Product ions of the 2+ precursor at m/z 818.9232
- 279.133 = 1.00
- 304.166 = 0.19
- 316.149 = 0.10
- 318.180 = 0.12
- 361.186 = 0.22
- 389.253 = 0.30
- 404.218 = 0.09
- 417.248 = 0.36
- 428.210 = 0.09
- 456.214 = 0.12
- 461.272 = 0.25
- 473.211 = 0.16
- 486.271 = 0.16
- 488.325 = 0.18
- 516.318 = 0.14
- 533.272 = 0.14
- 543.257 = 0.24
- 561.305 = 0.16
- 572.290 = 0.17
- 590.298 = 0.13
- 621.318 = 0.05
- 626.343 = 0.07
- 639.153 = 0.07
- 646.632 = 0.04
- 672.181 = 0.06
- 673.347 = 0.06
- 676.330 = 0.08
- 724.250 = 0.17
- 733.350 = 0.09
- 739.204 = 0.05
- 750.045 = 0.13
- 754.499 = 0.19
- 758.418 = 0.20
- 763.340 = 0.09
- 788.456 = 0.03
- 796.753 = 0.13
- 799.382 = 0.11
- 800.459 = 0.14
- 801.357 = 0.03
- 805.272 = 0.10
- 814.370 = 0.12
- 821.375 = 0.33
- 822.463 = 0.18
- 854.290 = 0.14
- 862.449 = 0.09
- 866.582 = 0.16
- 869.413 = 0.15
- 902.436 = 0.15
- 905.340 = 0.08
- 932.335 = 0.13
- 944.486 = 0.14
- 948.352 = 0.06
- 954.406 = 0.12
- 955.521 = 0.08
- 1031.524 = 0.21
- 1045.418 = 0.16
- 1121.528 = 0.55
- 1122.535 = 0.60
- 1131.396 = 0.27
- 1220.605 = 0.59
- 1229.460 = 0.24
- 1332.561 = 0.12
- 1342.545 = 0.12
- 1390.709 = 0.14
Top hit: VFGLVSGDVDSDLVSK
Match confidence: probable
Mods: none; Elemental formula: C72H117N17O26; Calculated mass: 1635.8356 Da; Error: -2.3 ppm; Bond coverage: 5 of 15; Measured neutral mass: 1635.832 Da; Residues whose order the peaks leave open: V1-F2, S6-D8, V9-K16
Explained peaks: y11+ isotope 1122.535; y12+ 1220.605; y11+ 1121.528; b4+ 417.248; a4+ 389.253; b3+ 304.166; a5+ 488.325; y14+ 1390.709; b5+ 516.318; y8+ 862.449

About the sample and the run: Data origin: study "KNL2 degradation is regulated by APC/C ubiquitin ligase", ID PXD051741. Taxon: Arabidopsis thaliana. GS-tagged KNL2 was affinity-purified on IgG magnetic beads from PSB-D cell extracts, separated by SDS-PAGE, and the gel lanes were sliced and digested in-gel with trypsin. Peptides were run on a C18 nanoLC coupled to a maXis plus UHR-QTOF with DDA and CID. Sample details: extract: IgG bead affinity purification, in-gel tryptic digest. Enzyme used for proteolysis: trypsin. Instrument = maXis.